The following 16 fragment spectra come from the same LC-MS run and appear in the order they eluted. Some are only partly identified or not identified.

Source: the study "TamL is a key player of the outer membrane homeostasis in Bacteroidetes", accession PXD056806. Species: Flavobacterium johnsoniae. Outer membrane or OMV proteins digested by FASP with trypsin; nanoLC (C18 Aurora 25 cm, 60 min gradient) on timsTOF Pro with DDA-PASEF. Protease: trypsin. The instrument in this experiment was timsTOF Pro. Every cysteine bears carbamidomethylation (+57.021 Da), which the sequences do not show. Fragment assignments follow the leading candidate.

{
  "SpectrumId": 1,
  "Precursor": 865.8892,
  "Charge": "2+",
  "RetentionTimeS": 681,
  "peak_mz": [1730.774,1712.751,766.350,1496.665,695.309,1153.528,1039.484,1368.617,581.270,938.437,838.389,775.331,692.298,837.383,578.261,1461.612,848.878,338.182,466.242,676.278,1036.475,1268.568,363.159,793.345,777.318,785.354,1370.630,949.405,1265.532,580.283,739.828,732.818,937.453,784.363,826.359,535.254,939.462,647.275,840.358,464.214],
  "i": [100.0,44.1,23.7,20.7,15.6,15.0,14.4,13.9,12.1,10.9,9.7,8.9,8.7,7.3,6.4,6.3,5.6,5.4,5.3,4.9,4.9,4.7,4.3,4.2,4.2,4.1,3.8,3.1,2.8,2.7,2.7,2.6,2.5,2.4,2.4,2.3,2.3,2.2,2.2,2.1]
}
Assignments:
ion	m/z
y2 +YR	338.18
y3 +Q	466.24
y4 +N[Deamidated]	581.27
y5 +N	695.31
y6 +A	766.35
y7 +A	837.38
y8 +T	938.44
y9 +T	1039.48
y10 +N	1153.53
y12 +TN	1368.62
y13 +Q	1496.67
y14²⁺ +A	784.36
b3 +YAQ	363.16
b4 +T	464.21
b5 +N	578.26
b6 +N	692.30
b7 +T	793.35
b10 +TAA	1036.48
b12 +NN[Deamidated]	1265.53
y13-H2O²⁺	739.83
b7-H2O	775.33
prec	1730.77
Proposed sequence: YAQTNNTTAANN[Deamidated]QYR
Estimated confidence: likely, 80%
Alternatives: YAQTNNTTAAN[Deamidated]NQYR (long shot, 20%)
Taxon: Flavobacterium johnsoniae

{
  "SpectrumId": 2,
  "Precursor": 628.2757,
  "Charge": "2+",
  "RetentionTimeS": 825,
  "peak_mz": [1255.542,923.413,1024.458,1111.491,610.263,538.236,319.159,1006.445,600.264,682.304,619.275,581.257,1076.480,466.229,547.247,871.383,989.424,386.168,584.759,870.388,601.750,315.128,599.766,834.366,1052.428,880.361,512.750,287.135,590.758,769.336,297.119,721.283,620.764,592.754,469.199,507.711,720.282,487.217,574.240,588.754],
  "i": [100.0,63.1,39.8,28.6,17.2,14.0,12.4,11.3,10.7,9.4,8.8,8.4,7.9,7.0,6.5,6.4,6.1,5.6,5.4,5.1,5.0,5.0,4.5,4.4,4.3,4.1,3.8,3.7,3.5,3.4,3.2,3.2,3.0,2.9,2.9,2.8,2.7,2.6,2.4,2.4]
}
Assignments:
ion	m/z
y3 +DGK	319.16
y4 +F	466.23
y5 +D	581.26
y6 +T	682.30
y7 +S	769.34
y9 +AT[Dehydrated]	923.41
y10 +T	1024.46
y11 +S	1111.49
y12²⁺ +S	599.77
b6	487.22
b7 +S	574.24
b11	1052.43
y8-H2O	834.37
y10-H2O	1006.45
y11-H2O²⁺	547.25
y12-H2O²⁺	590.76
b4-H2O	315.13
b5-H2O	386.17
b6-H2O	469.20
prec-H2O²⁺	619.28
prec	1255.54
Proposed sequence: GSSTAT[Dehydrated]STDFDGK
Estimated confidence: likely, 75%
Alternatives: GSST[Dehydrated]ATSTDFDGK (long shot, 10%)

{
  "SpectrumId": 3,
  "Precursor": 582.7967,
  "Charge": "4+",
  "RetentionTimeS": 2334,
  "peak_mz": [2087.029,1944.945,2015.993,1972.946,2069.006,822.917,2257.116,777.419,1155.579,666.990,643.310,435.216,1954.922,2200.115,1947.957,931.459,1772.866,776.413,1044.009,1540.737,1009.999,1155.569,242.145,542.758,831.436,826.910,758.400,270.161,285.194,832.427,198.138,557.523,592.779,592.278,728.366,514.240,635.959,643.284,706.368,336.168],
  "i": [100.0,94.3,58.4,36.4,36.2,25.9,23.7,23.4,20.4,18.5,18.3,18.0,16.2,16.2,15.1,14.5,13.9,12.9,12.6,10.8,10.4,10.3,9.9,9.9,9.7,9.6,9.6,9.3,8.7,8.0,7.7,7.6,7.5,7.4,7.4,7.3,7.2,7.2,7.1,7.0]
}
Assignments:
ion	m/z
y4	435.22
y7 +DLI	776.41
y10 +HNQ	1155.58
y12²⁺ +KQ	706.37
y16²⁺	931.46
y17 +T[Dehydrated]	1944.95
y18 +A	2015.99
y19 +A	2087.03
y19²⁺	1044.01
y20 +L	2200.12
y21 +G	2257.12
y7-H2O	758.40
y14-NH3²⁺	822.92
y15-H2O	1772.87
y19-H2O	2069.01
Proposed sequence: AGLAAT[Dehydrated]AESYKQHNQDLINSSK
Estimated confidence: long shot, 35%

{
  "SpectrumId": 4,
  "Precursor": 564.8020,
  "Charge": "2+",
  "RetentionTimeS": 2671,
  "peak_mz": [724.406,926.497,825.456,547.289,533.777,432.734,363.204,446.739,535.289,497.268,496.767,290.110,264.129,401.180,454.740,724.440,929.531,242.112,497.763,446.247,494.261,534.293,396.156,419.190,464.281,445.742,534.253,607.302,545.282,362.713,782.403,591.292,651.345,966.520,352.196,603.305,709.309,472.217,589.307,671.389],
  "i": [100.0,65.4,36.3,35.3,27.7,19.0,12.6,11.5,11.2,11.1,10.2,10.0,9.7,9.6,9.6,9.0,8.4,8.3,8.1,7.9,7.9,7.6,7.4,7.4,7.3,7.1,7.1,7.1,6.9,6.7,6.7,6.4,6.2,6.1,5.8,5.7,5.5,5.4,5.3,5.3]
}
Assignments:
ion	m/z
y4	464.28
y6 +PY	724.41
y7 +T	825.46
y8 +T	926.50
y8-H2O²⁺	454.74
Proposed sequence: TTTTPYVAFK
Estimated confidence: likely, 80%

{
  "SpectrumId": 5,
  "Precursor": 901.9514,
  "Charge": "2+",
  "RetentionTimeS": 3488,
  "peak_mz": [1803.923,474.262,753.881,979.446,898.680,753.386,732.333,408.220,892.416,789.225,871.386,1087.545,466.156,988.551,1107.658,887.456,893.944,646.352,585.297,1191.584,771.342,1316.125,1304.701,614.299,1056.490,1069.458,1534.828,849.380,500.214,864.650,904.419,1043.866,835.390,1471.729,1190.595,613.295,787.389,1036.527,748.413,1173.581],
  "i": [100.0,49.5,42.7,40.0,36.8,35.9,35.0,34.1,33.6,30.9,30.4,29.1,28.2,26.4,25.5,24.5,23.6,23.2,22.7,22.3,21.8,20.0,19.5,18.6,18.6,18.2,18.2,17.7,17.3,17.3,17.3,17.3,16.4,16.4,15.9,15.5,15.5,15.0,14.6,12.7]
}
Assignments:
ion	m/z
y4	474.26
y6 +TA	646.35
y9 +QLT	988.55
y11 +SN[Deamidated]	1190.60
b5	500.21
b6 +I	613.30
b10	1056.49
y11-NH3	1173.58
a6	585.30
Proposed sequence: GVNNDISN[Deamidated]QLTTAGELR
Estimated confidence: likely, 70%

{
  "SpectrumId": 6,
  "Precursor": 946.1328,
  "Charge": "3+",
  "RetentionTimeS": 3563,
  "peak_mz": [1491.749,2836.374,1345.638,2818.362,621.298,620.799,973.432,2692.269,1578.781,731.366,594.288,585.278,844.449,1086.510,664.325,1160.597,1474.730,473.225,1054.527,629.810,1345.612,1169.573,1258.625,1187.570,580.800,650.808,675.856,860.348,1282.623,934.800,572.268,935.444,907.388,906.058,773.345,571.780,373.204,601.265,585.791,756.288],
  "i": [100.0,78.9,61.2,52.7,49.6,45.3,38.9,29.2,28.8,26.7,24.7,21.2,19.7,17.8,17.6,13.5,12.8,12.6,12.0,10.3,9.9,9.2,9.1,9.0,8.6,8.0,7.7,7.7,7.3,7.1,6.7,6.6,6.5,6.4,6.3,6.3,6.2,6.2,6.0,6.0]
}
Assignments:
ion	m/z
y6	731.37
y7 +L	844.45
y10 +NTT	1160.60
y10²⁺	580.80
y13 +PSF	1491.75
y14 +S	1578.78
b5	601.27
b8 +SDG	860.35
b9 +I	973.43
b10 +I	1086.51
b11 +T	1187.57
b11²⁺	594.29
b12 +A	1258.63
b12²⁺	629.81
b13 +S	1345.64
y13-NH3	1474.73
b11-H2O	1169.57
b11-H2O²⁺	585.28
b12-H2O²⁺	620.80
b12-NH3²⁺	621.30
b13-H2O²⁺	664.33
prec	2836.37
Proposed sequence: RNTDNSDGIITASPSFNTTLNDQVQK
Estimated confidence: very likely, 90%
Calculated mass: 2835.3635 Da | Precursor mass error: +4.6 ppm | Share of listed intensity explained: 75% | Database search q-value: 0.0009 | Taxon: Flavobacterium johnsoniae | Residues whose order the peaks leave open: R1-N5, S6-G8, P14-F16, N17-T19, N21-K26

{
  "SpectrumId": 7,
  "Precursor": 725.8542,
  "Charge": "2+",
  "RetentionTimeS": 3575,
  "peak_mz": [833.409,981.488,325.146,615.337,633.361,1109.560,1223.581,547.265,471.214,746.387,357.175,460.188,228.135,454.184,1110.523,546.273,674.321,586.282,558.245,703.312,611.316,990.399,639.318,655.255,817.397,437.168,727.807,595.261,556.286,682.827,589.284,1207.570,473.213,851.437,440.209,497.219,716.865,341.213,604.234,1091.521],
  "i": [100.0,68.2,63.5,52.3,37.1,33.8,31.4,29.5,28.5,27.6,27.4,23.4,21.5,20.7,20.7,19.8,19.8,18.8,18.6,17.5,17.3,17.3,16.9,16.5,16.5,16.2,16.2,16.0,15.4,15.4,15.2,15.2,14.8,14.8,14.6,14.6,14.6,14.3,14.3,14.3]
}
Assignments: -
Proposed sequence: none found

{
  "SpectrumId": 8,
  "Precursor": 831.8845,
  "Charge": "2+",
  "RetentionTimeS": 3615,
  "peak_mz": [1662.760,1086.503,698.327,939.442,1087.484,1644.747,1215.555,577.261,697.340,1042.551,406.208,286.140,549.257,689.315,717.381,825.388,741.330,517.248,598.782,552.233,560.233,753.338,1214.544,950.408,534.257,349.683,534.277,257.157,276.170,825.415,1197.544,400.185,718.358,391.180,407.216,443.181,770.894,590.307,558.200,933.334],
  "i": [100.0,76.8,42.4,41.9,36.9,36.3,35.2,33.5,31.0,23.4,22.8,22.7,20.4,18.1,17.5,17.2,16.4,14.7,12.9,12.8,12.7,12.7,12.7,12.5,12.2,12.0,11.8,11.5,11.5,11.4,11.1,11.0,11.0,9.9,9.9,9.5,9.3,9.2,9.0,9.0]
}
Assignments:
ion	m/z
y3 +MQK	406.21
y4 +Q	534.28
y5 +Y	697.34
y6 +Q	825.39
y7 +N	939.44
y8 +F	1086.50
y9 +Q	1214.54
y10²⁺ +Y	689.32
b3 +N[Deamidated]GL	286.14
b5 +YQ	577.26
y4-NH3	517.25
y9-NH3	1197.54
b5-NH3	560.23
prec	1662.76
Proposed sequence: N[Deamidated]GLYQFNQYQMQK
Estimated confidence: very likely, 95%
Calculated mass: 1661.7508 Da | Precursor mass error: +2.2 ppm | Share of listed intensity explained: 50% | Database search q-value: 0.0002 | Residues whose order the peaks leave open: N1-L3, M11-K13

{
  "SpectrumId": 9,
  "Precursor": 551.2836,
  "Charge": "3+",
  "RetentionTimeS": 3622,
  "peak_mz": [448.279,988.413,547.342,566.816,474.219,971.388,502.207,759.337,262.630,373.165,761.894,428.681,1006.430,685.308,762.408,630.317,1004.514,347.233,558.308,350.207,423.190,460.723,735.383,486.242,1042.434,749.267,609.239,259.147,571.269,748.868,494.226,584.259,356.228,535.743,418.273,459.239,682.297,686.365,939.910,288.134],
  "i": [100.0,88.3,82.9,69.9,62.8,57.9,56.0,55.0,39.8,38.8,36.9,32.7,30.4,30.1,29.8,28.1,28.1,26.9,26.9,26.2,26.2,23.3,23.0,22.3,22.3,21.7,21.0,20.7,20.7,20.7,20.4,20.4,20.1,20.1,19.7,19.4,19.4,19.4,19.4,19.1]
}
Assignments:
ion	m/z
y3 +SLK	347.23
y4 +T	448.28
y5 +V	547.34
y9	1004.51
y10²⁺ +K	566.82
y13²⁺ +GFW	761.89
b8	1006.43
y10-NH3²⁺	558.31
b4-H2O	502.21
b6-H2O	759.34
b8-H2O	988.41
Proposed sequence: EGFWKEN[Deamidated]NVVTSLK
Estimated confidence: toss-up, 60%
Alternatives: EGFWKENN[Deamidated]VVTSLK (toss-up, 40%)
Taxon: Flavobacterium johnsoniae

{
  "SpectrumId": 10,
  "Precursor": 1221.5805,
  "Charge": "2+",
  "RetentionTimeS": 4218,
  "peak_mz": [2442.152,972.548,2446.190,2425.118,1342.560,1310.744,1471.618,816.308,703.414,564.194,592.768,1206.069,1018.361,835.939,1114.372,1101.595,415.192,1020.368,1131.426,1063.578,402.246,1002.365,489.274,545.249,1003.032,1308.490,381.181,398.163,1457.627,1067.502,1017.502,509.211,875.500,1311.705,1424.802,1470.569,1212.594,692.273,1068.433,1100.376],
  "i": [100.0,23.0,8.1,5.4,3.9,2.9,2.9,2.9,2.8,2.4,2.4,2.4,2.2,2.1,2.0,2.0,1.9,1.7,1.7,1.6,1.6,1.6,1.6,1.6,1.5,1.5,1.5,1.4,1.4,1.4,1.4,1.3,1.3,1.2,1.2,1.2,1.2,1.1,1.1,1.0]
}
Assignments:
ion	m/z
y3 +NLR	402.25
y4 +S	489.27
y6 +TI	703.41
y8 +TA	875.50
y9 +P	972.55
y12 +PLQ	1310.74
y13 +N	1424.80
y18²⁺	1017.50
b7	816.31
b9 +N[Deamidated]S	1018.36
b12 +NPL	1342.56
prec	2442.15
Proposed sequence: SSSFYEDN[Deamidated]SNPLQPTATISNLR
Estimated confidence: likely, 65%
Alternatives: SSSFYEDNSNPLQPTATISNLR as its M+1 isotope (long shot, 15%)

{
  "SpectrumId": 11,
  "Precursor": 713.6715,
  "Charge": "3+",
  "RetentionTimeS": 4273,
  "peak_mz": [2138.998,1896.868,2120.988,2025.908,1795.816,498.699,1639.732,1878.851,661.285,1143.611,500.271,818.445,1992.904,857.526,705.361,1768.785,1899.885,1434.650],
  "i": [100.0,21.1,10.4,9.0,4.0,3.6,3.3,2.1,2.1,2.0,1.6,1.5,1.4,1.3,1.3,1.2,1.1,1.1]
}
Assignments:
ion	m/z
y7	705.36
y8 +I	818.45
y11 +PVE	1143.61
y16	1639.73
y18 +GV	1795.82
y19 +T	1896.87
y20 +E	2025.91
b5	500.27
b14	1434.65
b20	1992.90
y19-H2O	1878.85
prec	2139.00
Proposed sequence: IETGVANTGDPVEIIGMGAEK, carrying a calcium ion in place of two protons (+37.947 Da) at an undetermined site
Estimated confidence: toss-up, 40%

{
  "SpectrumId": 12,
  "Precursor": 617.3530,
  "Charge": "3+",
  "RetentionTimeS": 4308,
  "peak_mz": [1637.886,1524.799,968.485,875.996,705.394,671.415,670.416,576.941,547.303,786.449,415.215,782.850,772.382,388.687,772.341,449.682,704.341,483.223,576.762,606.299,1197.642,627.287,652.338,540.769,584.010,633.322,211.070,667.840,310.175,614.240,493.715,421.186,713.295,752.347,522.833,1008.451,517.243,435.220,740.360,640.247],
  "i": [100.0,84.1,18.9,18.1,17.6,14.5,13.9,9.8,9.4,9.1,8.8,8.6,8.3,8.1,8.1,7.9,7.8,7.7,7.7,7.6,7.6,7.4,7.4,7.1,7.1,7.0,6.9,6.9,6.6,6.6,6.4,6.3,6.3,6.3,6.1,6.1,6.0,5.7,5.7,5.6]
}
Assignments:
ion	m/z
y6	670.42
y13²⁺	705.39
y14 +D	1524.80
y15 +I	1637.89
y16²⁺ +L	876.00
Proposed sequence: VLIDGRPSNIDPAQ[Deamidated]LLK
Estimated confidence: likely, 65%

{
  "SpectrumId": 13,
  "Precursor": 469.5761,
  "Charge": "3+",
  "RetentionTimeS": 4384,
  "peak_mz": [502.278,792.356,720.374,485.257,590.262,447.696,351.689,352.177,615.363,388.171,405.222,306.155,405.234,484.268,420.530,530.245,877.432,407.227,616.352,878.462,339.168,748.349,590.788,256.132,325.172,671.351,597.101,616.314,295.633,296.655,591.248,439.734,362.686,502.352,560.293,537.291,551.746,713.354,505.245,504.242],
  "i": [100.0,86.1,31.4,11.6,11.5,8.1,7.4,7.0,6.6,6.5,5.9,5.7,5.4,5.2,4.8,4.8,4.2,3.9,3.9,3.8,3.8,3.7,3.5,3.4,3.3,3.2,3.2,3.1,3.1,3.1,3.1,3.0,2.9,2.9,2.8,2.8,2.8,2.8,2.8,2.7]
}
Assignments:
ion	m/z
y2 +MR	306.16
y3 +V	405.22
y4 +P	502.28
y5 +I	615.36
b7	792.36
y4-H2O	484.27
y4-NH3	485.26
Proposed sequence: LNLIQGDIPVMR + a calcium ion in place of two protons (+37.947 Da) (site open)
Estimated confidence: toss-up, 40%

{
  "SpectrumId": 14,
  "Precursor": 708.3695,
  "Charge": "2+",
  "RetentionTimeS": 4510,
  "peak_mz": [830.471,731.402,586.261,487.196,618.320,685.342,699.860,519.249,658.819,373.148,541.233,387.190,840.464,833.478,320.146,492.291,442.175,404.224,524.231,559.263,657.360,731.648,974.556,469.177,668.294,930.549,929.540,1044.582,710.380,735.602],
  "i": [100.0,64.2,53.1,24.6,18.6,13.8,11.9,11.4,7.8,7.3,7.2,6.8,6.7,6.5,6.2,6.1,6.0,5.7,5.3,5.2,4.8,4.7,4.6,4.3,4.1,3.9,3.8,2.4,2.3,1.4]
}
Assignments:
ion	m/z
y4	404.22
y5 +D	519.25
y6 +V	618.32
y7 +I	731.40
y8 +V	830.47
y9 +V	929.54
b4	373.15
b5 +N	487.20
b6 +V	586.26
b5-H2O	469.18
prec-NH3²⁺	699.86
y9 iso1	930.55
Proposed sequence: AN[Ammonia-loss]GFNVVIVDTAGR
Estimated confidence: toss-up, 60%
Alternatives: ANGFN[Ammonia-loss]VVIVDTAGR (long shot, 10%)

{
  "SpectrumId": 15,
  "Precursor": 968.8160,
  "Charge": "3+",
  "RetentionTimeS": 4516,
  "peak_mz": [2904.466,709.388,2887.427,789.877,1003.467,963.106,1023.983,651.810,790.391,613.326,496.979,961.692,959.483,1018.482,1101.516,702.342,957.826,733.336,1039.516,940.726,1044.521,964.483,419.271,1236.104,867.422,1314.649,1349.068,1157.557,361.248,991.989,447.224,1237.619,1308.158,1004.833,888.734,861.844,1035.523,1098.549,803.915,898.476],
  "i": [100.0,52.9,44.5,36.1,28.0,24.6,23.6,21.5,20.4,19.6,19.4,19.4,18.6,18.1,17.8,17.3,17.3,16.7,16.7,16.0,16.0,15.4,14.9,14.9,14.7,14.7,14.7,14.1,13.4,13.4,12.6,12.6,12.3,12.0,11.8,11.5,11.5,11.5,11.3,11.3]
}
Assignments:
ion	m/z
y3 +LTK	361.25
y6 +QYG	709.39
y11²⁺	613.33
y18²⁺	1035.52
y20²⁺ +LM	1157.56
y23²⁺ +TNV	1314.65
b13²⁺	789.88
b19²⁺	1098.55
prec	2904.47
Proposed sequence: YLTNVLMHSLQN[Deamidated]YTNTSTIQYGLTK
Estimated confidence: long shot, 15%
Alternatives: YLTNVLMHSLQ[Deamidated]NYTNTSTIQYGLTK (long shot, 15%); YLTNVIMHSLQ[Deamidated]NYTNTSTIQYGLTK (long shot, 15%)

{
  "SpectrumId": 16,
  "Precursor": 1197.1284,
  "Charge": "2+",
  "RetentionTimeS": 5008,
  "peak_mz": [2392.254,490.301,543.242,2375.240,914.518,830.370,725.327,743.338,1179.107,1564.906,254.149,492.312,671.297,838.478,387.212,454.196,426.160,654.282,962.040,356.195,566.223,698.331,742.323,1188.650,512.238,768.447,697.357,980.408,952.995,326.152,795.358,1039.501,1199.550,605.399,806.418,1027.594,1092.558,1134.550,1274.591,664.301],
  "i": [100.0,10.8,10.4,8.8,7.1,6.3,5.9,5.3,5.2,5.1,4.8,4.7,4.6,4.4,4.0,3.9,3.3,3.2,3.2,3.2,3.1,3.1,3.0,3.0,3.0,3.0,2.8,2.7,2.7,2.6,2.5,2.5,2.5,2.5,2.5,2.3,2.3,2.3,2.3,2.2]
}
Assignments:
ion	m/z
y4	490.30
b5	543.24
b6 +Q	671.30
b10	1039.50
b4-H2O	454.20
prec	2392.25
Proposed sequence: NIDEAQASPLAQQLFYLPFVK as its M+1 isotope
Estimated confidence: toss-up, 45%
Alternatives: NIDEAQASPLAQQ[Deamidated]LFYLPFVK (long shot, 10%); NIDEAQASPLAQ[Deamidated]QLFYLPFVK (long shot, 10%)